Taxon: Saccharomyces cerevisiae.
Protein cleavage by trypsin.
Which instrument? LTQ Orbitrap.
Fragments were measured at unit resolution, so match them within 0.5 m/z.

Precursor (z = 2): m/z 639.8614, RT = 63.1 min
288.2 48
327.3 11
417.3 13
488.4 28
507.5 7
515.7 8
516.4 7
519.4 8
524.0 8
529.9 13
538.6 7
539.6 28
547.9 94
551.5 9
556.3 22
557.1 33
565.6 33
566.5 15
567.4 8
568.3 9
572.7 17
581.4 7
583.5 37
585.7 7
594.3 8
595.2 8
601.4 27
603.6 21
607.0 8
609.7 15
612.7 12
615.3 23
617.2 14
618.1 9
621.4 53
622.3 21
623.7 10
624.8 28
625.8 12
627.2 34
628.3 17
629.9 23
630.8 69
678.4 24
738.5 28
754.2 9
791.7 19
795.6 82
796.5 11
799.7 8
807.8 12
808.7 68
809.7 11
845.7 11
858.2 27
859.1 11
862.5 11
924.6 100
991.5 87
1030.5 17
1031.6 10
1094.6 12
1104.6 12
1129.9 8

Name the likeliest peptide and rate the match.
1. IAGIEGHLAEIR | very strong

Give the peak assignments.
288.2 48 y2
327.3 11 a4
417.3 13 y3
488.4 28 y4
507.5 7 n/a
515.7 8 n/a
516.4 7 n/a
519.4 8 y9²⁺
524.0 8 n/a
529.9 13 n/a
538.6 7 n/a
539.6 28 n/a
547.9 94 y10²⁺
551.5 9 n/a
556.3 22 n/a
557.1 33 n/a
565.6 33 n/a
566.5 15 n/a
567.4 8 n/a
568.3 9 n/a
572.7 17 n/a
581.4 7 n/a
583.5 37 y11²⁺ or y5-H2O
585.7 7 n/a
594.3 8 n/a
595.2 8 n/a
601.4 27 y5
603.6 21 n/a
607.0 8 n/a
609.7 15 n/a
612.7 12 n/a
615.3 23 n/a
617.2 14 n/a
618.1 9 n/a
621.4 53 n/a
622.3 21 n/a
623.7 10 n/a
624.8 28 n/a
625.8 12 n/a
627.2 34 n/a
628.3 17 n/a
629.9 23 n/a
630.8 69 p-H2O²⁺
678.4 24 b7
738.5 28 y6
754.2 9 n/a
791.7 19 b8
795.6 82 y7
796.5 11 y7 isotope
799.7 8 n/a
807.8 12 n/a
808.7 68 n/a
809.7 11 n/a
845.7 11 n/a
858.2 27 n/a
859.1 11 n/a
862.5 11 b9
924.6 100 y8
991.5 87 b10
1030.5 17 n/a
1031.6 10 n/a
1094.6 12 y10
1104.6 12 b11
1129.9 8 n/a

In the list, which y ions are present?
y2, y3, y4, y5, y6, y7, y8, y9 and y10.